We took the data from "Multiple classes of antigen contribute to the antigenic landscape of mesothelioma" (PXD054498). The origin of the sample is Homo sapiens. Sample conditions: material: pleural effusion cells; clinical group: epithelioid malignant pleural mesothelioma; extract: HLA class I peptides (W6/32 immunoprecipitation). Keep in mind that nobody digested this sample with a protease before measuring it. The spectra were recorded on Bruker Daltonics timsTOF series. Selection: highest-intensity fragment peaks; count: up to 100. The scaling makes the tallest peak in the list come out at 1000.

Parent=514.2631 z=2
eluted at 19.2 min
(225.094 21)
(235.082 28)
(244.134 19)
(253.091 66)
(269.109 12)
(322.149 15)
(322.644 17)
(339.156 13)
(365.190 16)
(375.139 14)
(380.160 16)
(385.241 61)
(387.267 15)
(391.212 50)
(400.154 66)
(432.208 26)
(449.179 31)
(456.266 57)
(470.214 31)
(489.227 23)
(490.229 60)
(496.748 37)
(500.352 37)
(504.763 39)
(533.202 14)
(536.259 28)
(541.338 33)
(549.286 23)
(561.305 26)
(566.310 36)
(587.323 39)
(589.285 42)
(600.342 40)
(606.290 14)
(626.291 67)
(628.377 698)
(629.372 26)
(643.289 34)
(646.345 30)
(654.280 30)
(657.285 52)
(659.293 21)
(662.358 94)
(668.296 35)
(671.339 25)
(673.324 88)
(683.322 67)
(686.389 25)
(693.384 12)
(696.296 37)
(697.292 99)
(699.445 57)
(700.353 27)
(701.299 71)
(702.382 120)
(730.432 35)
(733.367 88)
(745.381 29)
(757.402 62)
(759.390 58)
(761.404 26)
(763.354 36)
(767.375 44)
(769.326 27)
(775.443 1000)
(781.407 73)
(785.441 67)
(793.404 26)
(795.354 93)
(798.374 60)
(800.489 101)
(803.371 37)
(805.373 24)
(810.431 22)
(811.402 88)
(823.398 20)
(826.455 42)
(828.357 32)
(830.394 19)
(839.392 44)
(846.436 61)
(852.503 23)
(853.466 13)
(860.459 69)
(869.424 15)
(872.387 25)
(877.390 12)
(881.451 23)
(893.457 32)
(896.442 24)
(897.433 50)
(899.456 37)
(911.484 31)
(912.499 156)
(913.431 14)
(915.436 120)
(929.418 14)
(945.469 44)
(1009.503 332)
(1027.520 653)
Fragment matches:
  775.443 y7
  628.377 y6
  1027.520 precursor
  912.499 y8
  253.091 b2
  400.154 b3
  385.241 y4
  391.212 int FSR
  839.392 b7
  643.289 b5
  541.338 y5
  235.082 b2-H2O
  629.372 y6 M+1
  896.442 b8
  225.094 a2
  322.149 b5^2
Call: DHFSRPVGL
P(correct): 99%
Modifications: none | Elemental formula: C46H70N14O13 | Matched intensity: 45% | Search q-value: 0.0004 | From protein: Differentially expressed in FDCP 8 homolog (DEF8, Q6ZN54) | Protein's organism: Homo sapiens | Precursor neutral mass: 1026.512 Da | Stretches of unproven order: P6-V7